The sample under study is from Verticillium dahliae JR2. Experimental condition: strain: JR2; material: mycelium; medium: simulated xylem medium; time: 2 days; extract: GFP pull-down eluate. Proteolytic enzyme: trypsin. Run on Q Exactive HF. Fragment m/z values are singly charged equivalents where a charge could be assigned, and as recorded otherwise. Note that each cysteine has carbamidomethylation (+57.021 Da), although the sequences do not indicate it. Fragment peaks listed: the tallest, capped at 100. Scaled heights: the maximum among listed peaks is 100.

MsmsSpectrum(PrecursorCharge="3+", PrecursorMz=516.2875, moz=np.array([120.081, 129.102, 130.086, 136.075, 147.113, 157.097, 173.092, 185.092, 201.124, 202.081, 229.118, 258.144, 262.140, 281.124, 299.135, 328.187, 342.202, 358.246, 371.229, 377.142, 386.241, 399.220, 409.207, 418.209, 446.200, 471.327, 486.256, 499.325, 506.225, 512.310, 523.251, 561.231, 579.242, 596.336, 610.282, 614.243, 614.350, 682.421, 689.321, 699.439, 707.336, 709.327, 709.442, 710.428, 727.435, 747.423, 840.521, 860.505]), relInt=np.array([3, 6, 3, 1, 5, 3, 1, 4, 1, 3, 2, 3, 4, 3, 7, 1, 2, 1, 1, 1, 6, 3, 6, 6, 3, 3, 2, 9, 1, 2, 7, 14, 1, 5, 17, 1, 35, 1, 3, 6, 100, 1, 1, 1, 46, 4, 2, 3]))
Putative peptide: KSAVIDLIPSNFDK (prob. 99%)
Mods: none
Chemical formula: C70H115N17O22
Theoretical neutral mass: 1545.8403 Da
Matched intensity: 91%
Bonds covered: 10 of 13
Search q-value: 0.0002
Neutral mass: 1545.841 Da
Order taken from the database: K1-V4
Peak assignments: immonium F (120.081), y1-H2O (129.102), y1-NH3 (130.086), y1 (147.113), internal-PS-CO (157.097), internal-PS (185.092), internal-ID-CO (201.124), internal-SN (202.081), internal-ID (229.118), internal-SAV (258.144), y2 (262.140), internal-PSN-H2O (281.124), internal-PSN (299.135), internal-VID (328.187), internal-IDL (342.202), a4 (358.246), internal-SAVI (371.229), internal-NFD (377.142), b4 (386.241), y3 (409.207), internal-PSNF (446.200), a5 (471.327), b5 (499.325), y4-NH3 (506.225), y4 (523.251), internal-PSNFD (561.231), b6-H2O (596.336), y5 (610.282), b6 (614.350), y6-H2O (689.321), a7 (699.439), y6 (707.336), b7 (727.435), b8 (840.521)